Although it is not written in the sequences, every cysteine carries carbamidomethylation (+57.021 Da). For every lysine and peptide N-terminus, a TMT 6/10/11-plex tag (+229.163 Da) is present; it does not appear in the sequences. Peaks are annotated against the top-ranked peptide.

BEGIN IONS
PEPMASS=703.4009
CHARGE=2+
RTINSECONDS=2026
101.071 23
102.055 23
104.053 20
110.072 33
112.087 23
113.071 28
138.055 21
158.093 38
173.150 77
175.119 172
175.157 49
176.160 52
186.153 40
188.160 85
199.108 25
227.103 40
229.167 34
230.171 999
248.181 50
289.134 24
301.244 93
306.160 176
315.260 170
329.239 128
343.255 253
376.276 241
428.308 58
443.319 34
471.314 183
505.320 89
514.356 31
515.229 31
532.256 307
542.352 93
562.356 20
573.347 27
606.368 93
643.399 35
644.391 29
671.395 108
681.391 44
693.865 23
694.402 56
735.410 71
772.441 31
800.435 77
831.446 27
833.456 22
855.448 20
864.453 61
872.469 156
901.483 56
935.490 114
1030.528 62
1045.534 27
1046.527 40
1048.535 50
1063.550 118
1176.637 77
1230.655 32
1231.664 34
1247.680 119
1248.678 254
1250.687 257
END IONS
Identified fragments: 376.276 is y1 +K, 505.320 is y2 +E, 606.368 is y3 +T, 735.410 is y4 +E, 864.453 is y5 +E, 935.490 is y6 +A, 1063.550 is y7 +Q, 343.255 is b1 +L, 471.314 is b2 +Q, 542.352 is b3 +A, 671.395 is b4 +E, 800.435 is b5 +E, 901.483 is b6 +T, 1030.528 is b7 +E, 1045.534 is y7-H2O, 1046.527 is y7-NH3, 315.260 is a1, 443.319 is a2, 514.356 is a3, 643.399 is a4, 772.441 is a5, 694.402 is prec-H2O²⁺, 101.071 is immonium Q, 102.055 is immonium E, 230.171 is whole tag
Top candidate: LQAEETEK (99%)
PTMs: only the fixed ones | Molecular formula: C55[13C]8H106N12[15N]2O21 | Share of listed intensity explained: 52% | Bonds covered: 7 of 7 | Protein match: Protein sel-1 homolog 1 (SEL1L, I3IWC1) | Organism: Oreochromis niloticus | Precursor neutral mass: 1404.787 Da

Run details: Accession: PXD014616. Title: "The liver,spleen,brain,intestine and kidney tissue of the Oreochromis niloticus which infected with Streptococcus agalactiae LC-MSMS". Taxon: Oreochromis niloticus niloticus. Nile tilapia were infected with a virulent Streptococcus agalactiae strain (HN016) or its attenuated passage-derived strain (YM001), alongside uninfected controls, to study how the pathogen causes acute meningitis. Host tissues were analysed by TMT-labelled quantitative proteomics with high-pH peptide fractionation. Sample details: fraction: 5. Proteolysis was carried out with trypsin. Mass spectrometer Q Exactive, fragmentation HCD.